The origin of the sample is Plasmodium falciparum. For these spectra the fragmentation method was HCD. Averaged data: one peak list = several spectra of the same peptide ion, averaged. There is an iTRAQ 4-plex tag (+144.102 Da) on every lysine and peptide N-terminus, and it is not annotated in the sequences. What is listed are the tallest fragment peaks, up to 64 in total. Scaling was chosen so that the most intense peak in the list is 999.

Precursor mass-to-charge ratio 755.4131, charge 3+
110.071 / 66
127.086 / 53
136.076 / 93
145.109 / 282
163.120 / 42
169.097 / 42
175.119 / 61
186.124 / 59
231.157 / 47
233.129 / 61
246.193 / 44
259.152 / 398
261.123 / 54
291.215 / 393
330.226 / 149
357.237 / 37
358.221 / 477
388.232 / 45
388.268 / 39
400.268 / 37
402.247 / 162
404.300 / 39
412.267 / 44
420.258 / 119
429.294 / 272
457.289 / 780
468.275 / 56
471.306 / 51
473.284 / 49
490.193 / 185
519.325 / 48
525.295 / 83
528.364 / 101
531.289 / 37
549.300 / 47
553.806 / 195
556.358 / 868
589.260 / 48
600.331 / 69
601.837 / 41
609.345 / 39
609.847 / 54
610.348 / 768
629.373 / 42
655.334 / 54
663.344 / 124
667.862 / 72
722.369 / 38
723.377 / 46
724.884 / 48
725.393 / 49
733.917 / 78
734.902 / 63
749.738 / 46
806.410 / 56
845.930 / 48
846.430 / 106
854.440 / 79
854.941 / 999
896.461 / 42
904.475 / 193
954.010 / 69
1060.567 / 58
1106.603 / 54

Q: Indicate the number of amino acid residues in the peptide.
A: 16 residues long.

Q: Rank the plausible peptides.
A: NVVVPYNDIGNKNEEK (99%)

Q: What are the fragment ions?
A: 291.215 y1, 420.258 y2, 549.300 y3, 663.344 y4, 468.275 y5^2, 525.295 y6^2, 1106.603 y7, 553.806 y7^2, 610.348 y8^2, 667.862 y9^2, 724.884 y10^2, 806.410 y11^2, 854.941 y12^2, 904.475 y13^2, 954.010 y14^2, 259.152 b1, 358.221 b2, 457.289 b3, 556.358 b4, 402.247 y2-H2O, 531.289 y3-H2O, 601.837 y8-NH3^2, 845.930 y12-H2O^2, 846.430 y12-NH3^2, 231.157 a1, 330.226 a2, 429.294 a3, 528.364 a4, 749.738 precursor-NH3^3, 233.129 int(PY-CO), 261.123 int(PY), 490.193 int(PYND), 136.076 Y immonium, 145.109 intact tag, 725.393 y10^2 M+1

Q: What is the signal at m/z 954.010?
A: Ion: y14^2. m/z: 954.010. Corresponds to the last 14 residues (VVPYNDIGNKNEEK), charge 2+.

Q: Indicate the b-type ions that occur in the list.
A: b1, b2, b3 and b4.

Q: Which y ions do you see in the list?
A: y1, y2, y3, y4, y5, y6, y7, y8, y9, y10, y11, y12, y13 and y14.